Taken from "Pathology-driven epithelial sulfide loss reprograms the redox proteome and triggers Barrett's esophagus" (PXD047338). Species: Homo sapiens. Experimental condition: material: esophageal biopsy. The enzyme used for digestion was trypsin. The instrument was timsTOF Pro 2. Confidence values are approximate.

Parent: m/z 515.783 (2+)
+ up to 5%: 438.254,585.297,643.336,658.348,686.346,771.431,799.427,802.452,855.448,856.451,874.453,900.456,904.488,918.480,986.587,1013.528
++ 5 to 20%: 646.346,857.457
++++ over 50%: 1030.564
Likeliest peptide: IDRAETLGR
Conf.: 99%
Other candidates: none in contention
Modifications: none; Calculated mass: 1029.5567 Da; Bonds covered: 6 of 8; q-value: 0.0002; Organism: Homo sapiens
Assignments: 585.297 = b5, 646.346 = y6, 658.348 = a6, 686.346 = b6, 771.431 = a7, 799.427 = b7, 802.452 = y7, 856.451 = b8, 900.456 = y8-NH3, 1030.564 = precursor